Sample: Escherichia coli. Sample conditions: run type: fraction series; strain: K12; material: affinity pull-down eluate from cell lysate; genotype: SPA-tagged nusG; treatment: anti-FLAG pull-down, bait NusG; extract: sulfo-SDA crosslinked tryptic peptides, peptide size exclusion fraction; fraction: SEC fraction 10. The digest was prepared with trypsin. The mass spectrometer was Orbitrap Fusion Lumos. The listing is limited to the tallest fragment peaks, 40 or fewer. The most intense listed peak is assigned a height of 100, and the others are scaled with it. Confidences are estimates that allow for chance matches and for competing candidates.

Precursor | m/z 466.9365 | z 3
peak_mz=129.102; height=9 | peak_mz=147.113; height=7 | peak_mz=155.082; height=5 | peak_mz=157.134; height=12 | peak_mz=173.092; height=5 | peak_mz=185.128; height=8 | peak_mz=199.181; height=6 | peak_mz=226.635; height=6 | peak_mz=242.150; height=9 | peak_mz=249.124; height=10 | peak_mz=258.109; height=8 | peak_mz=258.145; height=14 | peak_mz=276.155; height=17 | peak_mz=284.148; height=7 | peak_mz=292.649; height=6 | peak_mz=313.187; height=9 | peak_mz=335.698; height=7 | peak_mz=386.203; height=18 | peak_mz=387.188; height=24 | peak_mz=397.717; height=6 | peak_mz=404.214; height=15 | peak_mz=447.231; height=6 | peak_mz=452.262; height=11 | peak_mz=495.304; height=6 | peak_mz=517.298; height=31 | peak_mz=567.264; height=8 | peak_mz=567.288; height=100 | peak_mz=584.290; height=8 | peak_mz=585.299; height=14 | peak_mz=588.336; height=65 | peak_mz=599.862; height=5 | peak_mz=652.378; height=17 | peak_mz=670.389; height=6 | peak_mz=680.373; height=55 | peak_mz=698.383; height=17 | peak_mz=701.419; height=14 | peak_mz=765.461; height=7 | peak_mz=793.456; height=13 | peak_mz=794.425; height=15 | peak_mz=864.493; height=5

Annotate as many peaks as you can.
[(567.288, "b5-H2O"), (588.336, "y5"), (680.373, "b6-H2O"), (517.298, "y4"), (387.188, "y3-NH3"), (386.203, "y3-H2O"), (698.383, "b6"), (276.155, "y2"), (404.214, "y3"), (585.299, "b5"), (701.419, "y6"), (258.145, "y2-H2O"), (793.456, "b7-H2O"), (157.134, "internal AL-CO"), (452.262, "b4-H2O"), (129.102, "y1-H2O"), (313.187, "internal ALQ"), (242.150, "internal LQ"), (258.109, "internal QE"), (185.128, "internal AL"), (284.148, "b5-H2O 2+"), (147.113, "y1"), (226.635, "b4-H2O 2+"), (670.389, "a6"), (173.092, "a2"), (864.493, "b8-H2O"), (599.862, "y10 2+")]

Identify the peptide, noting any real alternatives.
EALRDLLALQEK (99%)

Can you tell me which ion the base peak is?
Ion: b5-H2O. m/z: 567.288. Corresponds to the first 5 residues (EALRD), charge 1+ after loss of water.

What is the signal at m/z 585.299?
m/z 585.299 is due to b5, that is, the first 5 residues (EALRD), charge 1+.